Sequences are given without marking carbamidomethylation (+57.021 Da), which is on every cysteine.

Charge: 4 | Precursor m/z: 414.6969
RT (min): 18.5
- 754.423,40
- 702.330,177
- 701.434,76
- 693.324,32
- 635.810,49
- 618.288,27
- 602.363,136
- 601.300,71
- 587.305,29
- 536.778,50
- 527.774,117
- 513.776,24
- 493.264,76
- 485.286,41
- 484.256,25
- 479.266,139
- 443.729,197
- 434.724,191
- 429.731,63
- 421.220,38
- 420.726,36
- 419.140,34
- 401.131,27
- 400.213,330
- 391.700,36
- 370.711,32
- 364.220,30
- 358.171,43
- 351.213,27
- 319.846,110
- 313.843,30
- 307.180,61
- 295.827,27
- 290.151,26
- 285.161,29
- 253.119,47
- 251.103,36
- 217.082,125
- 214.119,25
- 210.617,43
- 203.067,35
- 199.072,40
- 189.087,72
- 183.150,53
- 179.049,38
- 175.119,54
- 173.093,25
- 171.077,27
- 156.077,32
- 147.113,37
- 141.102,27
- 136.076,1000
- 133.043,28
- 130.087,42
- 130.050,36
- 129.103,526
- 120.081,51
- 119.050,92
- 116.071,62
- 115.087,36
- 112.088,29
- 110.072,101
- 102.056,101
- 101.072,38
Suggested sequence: KRGRDADSVSESDYA (99%)
Mods: none
Molecular formula: C66H106N22O28
Precursor error: +2.3 ppm
Precursor neutral mass: 1654.758 Da
Order not shown by the fragments: K1-D5, A6-D7, S12-D13, Y14-A15
Matched peaks:
Y immonium: 136.076
b(7)^2: 400.213
b(8)^2: 443.729
b(8)-18^2: 434.724
b(13)^2: 702.330
int SE: 217.082
b(10)-18^2: 527.774
E immonium: 102.056
b(9)^2: 493.264
int SE-28: 189.087
b(11)^2: 601.300
b(5)^2: 307.180
b(10)^2: 536.778
b(12)-18^2: 635.810
y(2): 253.119
int SE-18: 199.072
b(7)-17^2: 391.700
int DS: 203.067
int SESD: 419.140
b(13)-18^2: 693.324
R-17 immonium: 112.088
b(9)-18^2: 484.256

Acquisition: Sample from Macrostomum lignano. Sample details: strain: DV1; material: tail tissue; extract: deglycosylated. Digestion was done with Lys-N. The mass spectrometer used was Q Exactive, with HCD as the fragmentation method.